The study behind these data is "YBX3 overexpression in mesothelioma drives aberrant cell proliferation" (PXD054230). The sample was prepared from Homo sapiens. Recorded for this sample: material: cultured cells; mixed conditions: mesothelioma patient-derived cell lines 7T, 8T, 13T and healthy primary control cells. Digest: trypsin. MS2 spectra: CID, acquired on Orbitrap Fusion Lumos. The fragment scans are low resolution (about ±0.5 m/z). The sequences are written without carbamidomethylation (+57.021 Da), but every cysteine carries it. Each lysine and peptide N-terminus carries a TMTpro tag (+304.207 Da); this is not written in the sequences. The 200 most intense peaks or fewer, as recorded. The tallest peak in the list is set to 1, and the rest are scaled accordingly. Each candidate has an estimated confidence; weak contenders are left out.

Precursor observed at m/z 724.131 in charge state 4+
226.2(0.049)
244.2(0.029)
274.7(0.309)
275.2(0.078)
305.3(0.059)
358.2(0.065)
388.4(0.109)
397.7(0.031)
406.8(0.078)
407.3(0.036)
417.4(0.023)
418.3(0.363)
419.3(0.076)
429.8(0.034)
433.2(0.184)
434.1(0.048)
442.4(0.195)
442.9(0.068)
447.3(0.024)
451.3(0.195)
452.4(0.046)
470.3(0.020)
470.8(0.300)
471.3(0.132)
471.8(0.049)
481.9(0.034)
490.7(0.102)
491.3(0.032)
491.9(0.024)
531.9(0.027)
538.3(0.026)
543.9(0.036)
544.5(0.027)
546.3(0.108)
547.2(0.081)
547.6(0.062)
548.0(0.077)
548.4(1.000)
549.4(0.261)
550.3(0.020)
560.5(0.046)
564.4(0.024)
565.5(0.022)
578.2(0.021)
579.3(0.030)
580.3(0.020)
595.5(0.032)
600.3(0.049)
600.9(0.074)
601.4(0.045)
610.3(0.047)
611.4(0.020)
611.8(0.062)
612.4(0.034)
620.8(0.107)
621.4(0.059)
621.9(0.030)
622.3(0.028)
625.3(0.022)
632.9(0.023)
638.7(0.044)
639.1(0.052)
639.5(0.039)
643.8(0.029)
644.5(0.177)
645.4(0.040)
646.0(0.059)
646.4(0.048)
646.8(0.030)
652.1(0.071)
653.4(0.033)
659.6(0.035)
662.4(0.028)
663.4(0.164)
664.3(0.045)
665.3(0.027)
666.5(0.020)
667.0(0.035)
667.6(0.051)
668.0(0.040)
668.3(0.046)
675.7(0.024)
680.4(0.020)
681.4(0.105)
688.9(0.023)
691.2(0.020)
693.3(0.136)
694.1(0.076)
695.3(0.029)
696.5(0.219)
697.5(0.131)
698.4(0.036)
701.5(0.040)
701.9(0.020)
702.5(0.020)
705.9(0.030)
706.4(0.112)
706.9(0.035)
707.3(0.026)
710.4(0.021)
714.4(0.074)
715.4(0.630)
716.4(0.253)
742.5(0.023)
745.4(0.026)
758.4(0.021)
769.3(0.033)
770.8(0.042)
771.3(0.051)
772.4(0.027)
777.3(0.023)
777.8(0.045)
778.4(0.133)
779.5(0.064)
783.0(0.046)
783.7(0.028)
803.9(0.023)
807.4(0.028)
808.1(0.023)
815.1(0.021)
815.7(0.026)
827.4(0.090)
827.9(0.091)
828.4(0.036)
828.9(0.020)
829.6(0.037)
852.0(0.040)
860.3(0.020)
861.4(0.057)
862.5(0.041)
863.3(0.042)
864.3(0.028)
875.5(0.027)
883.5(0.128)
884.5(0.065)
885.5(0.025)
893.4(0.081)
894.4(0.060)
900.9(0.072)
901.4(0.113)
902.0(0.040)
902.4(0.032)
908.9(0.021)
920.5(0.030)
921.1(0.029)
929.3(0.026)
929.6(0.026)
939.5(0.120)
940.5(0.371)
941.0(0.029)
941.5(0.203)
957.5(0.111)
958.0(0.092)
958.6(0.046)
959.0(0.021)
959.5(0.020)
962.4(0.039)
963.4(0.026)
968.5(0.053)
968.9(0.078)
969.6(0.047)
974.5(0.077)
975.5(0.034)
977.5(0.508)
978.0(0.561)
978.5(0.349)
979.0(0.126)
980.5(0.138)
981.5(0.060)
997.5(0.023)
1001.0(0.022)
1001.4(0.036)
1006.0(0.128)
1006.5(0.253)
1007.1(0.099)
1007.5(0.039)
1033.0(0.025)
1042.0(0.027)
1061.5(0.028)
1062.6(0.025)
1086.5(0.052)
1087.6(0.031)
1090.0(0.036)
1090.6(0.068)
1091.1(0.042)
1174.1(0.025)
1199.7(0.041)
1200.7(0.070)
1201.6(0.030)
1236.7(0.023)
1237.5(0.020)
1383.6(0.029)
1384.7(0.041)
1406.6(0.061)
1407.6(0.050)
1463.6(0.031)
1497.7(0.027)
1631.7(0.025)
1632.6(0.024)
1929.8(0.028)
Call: IPEAPAGPPSDFGLFLSDDDPK
Estimated confidence: 0.99
Mods: only the fixed ones | Elemental formula: C120[13C]14H203N25[15N]4O41 | Species: Homo sapiens | Measured neutral mass: 2892.495 Da
Fragment assignments: y2++ = 274.7 | b1 = 418.3 | b1 isotope = 419.3 | b6++ = 442.4 | y1 = 451.3 | y1 isotope = 452.4 | b7++ = 470.8 | y6++ = 490.7 | y2 = 548.4 | y2 isotope = 549.4 | y8++ = 620.8 | b3 = 644.5 | y3 = 663.4 | y3 isotope = 664.3 | b4 = 715.4 | b4 isotope = 716.4 | y4 = 778.4 | b14++ = 827.4 | y5-H2O = 875.5 | b6 = 883.5 | b6 isotope = 884.5 | y5 = 893.4 | b15++ = 901.4 | b7 = 940.5 | b16++ = 957.5 | y6-H2O = 962.4 | y6-H2O isotope = 963.4 | y15++ = 977.5 | y6 = 980.5 | y6 isotope = 981.5 | y16++ = 1006.0